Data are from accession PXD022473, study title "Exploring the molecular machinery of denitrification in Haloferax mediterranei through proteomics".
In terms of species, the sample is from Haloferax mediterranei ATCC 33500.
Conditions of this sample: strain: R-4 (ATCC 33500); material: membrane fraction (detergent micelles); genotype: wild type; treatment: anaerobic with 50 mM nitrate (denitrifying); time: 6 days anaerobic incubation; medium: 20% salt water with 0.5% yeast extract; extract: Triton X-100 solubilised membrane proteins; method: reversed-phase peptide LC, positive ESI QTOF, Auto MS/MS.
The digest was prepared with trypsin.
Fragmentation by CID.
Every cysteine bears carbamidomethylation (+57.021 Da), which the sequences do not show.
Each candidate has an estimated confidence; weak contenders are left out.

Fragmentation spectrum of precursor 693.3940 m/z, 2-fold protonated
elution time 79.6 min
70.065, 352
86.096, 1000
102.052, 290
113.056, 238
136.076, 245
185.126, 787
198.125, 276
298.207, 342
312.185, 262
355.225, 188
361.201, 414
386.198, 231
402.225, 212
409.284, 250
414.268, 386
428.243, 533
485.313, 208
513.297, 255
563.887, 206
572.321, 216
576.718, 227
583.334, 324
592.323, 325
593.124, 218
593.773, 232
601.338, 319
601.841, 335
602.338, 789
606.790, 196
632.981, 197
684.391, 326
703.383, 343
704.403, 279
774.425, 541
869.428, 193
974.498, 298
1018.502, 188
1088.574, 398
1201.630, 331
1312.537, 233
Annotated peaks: 361.201 is y(2) +WR | 602.338 is y(5) +GAI | 703.383 is y(6) +T | 774.425 is y(7) +A | 1088.574 is y(11) | 601.338 is y(12)^2 +L | 185.126 is b(2) +AL | 298.207 is b(3) +L | 355.225 is b(4) +G | 513.297 is b(6) +GT | 428.243 is y(8)-H2O^2 | 592.323 is y(12)-H2O^2 | 684.391 is p-H2O^2 | 86.096 is imm. L/I | 601.841 is y(12)^2 M+1
Best match: ALLGGTVATGAIWR
Certainty: firm, 99%
PTMs: none; Elemental formula: C63H104N18O17; Precursor mass error: -6.7 ppm; Cleavages seen: 8 of 13; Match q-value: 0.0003; From protein: Uncharacterized protein (HFX_1678, I3R574); Location: 36-49; Protein's organism: Haloferax mediterranei; Measured neutral mass: 1384.773 Da; Residues whose order the peaks leave open: A1-L2, G5-T6, G10-I12, W13-R14